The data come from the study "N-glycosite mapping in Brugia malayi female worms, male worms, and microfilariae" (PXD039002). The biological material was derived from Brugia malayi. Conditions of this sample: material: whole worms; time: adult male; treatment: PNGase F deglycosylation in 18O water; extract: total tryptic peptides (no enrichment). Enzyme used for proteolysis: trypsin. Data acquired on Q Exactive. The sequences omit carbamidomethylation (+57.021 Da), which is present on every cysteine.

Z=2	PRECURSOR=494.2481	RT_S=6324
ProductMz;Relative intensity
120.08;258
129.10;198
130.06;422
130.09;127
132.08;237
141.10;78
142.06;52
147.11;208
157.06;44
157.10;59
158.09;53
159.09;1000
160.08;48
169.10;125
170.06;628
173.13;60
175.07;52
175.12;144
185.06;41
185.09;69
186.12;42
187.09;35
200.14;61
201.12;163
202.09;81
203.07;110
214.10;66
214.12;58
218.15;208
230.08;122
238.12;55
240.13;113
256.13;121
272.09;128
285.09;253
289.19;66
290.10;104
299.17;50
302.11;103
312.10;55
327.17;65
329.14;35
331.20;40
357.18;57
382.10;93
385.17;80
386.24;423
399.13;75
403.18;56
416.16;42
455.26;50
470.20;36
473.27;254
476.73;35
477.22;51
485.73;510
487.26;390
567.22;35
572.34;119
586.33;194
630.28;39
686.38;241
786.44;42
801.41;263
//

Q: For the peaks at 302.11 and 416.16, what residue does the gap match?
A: The observed gap, 114.05, agrees with the residue mass of asparagine (N), 114.04.

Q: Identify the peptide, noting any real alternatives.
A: WDNVSPAAK
Certainty: firm, 99%

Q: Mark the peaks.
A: y1-H2O = 129.10; y1-NH3 = 130.09; int(PA-CO) = 141.10; y1 = 147.11; int(SP-CO) = 157.10; imm W = 159.09; int(PA) = 169.10; int(SP) = 185.09; int(NV-CO) = 186.12; y2-H2O = 200.14; y2-NH3 = 201.12; int(NV) = 214.12; y2 = 218.15; int(DN) = 230.08; int(SPA-H2O) = 238.12; int(PAA) = 240.13; int(SPA) = 256.13; y3 = 289.19; b2 = 302.11; int(SPAA) = 327.17; int(DNV) = 329.14; y4 = 386.24; b3-NH3 = 399.13; b3 = 416.16; y5-H2O = 455.26; y5 = 473.27; prec-NH3^2 = 485.73; y6 = 572.34; y7 = 686.38; y8 = 801.41
Apparently also in the isolation window: SDSIVPSAGR (2+, m/z 494.76): y1 = 175.12; b2 = 203.07; b3 = 290.10; b4 = 403.18; y5 = 487.26; y6 = 586.33; y8 = 786.44